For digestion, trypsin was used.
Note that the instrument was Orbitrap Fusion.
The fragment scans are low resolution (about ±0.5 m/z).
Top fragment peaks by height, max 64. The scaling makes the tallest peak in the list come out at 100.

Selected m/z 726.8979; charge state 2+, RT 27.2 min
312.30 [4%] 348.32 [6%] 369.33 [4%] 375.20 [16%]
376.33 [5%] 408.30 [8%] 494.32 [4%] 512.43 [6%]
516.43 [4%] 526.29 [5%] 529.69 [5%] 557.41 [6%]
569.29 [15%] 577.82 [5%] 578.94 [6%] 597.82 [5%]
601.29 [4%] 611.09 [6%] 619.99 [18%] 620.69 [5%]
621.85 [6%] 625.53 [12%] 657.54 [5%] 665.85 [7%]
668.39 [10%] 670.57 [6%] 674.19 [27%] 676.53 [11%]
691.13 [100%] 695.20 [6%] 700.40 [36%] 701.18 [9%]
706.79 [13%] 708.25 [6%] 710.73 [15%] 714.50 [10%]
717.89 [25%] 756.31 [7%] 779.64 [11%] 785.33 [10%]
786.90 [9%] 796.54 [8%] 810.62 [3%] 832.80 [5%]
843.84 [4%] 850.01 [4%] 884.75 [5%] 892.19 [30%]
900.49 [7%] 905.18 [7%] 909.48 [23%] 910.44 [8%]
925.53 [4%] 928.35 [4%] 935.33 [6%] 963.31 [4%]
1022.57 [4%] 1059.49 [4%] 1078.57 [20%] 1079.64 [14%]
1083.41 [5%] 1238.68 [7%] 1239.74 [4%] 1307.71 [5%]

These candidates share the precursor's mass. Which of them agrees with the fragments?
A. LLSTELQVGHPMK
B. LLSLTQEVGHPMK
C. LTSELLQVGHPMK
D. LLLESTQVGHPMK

It's C: LTSELLQVGHPMK.

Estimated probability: 0.99
Ion assignments: y3 375.20 | y5 569.29 | y6 668.39 | y7 796.54 | y8 909.48 | y9 1022.57 | y11 1238.68 | y11++ 619.99 | b7 785.33 | b10 1078.57 | y4-H2O 494.32 | b5-H2O 526.29 | a5 516.43 | precursor-H2O++ 717.89 | y3 M+1 376.33 | y8 M+1 910.44 | b10 M+1 1079.64 | y11 M+1 1239.74